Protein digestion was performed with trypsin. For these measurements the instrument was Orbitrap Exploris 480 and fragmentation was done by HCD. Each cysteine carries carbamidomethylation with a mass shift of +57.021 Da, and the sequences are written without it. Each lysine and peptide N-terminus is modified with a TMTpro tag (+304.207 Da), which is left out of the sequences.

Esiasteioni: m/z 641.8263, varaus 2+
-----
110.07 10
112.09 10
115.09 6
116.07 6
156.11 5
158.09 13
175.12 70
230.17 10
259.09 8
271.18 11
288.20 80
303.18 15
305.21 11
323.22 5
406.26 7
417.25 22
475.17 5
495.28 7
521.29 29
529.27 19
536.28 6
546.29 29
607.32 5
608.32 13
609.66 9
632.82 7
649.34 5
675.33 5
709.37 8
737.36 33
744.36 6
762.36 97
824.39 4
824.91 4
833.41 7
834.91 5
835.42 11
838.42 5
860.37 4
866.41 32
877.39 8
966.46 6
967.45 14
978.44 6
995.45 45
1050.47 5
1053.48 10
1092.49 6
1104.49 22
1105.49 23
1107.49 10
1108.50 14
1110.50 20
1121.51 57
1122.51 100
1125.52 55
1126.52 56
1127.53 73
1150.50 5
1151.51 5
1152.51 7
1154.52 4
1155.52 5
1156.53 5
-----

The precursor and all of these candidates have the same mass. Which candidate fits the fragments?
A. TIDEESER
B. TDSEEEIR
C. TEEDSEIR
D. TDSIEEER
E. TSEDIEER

B (TDSEEEIR). The b and y ions that match come to 3 for A, 13 for B, 7 for C, 7 for D and 5 for E.

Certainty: 99%
Fragment matches: 112.09 imm R-NH3; 158.09 y1-NH3; 175.12 y1; 259.09 int. EE; 271.18 y2-NH3; 288.20 y2; 305.21 whole tag; 406.26 b1; 417.25 y3; 475.17 int. SEEE; 521.29 b2; 546.29 y4; 608.32 b3; 632.82 prec-H2O²⁺; 675.33 y5; 709.37 a4; 737.36 b4; 744.36 y6-H2O; 762.36 y6; 838.42 a5; 860.37 y7-NH3; 866.41 b5; 877.39 y7; 967.45 a6; 995.45 b6